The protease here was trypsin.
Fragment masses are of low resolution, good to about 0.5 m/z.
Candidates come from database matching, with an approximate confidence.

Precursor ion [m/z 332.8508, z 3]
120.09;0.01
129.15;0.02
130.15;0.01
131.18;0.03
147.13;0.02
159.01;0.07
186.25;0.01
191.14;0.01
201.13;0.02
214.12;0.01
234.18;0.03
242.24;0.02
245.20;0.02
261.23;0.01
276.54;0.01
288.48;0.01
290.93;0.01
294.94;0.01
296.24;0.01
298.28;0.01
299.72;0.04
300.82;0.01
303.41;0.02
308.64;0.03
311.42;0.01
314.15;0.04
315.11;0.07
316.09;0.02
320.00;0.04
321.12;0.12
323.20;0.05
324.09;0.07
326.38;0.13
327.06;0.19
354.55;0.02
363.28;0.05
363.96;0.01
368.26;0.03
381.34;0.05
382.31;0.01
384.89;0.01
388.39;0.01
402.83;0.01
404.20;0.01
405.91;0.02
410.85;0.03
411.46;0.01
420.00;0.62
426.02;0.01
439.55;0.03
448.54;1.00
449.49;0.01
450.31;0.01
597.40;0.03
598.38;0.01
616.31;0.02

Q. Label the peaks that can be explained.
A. 234.18 = y2 +SK, 381.34 = y3 +F, 597.40 = y5 +SE, 420.00 = y7(2+) +LK, 448.54 = y8(2+) +G, 159.01 = b2 +TG, 308.64 = b6(2+), 129.15 = y1-18, 131.18 = a2, 327.06 = parent-18(3+), 382.31 = y3 isotope, 598.38 = y5 isotope

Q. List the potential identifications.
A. TGLKSEFSK
Estimated probability: 0.99

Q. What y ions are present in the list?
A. y2, y3, y5, y7 and y8.

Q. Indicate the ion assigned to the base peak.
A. m/z 448.54 is labelled y8(2+), which refers to the last 8 residues (GLKSEFSK), charge 2+.

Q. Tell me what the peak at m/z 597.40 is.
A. m/z 597.40 is y5: the last 5 residues (SEFSK), charge 1+.

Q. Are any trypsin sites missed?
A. Missed cleavages: 1; C-terminal to K4.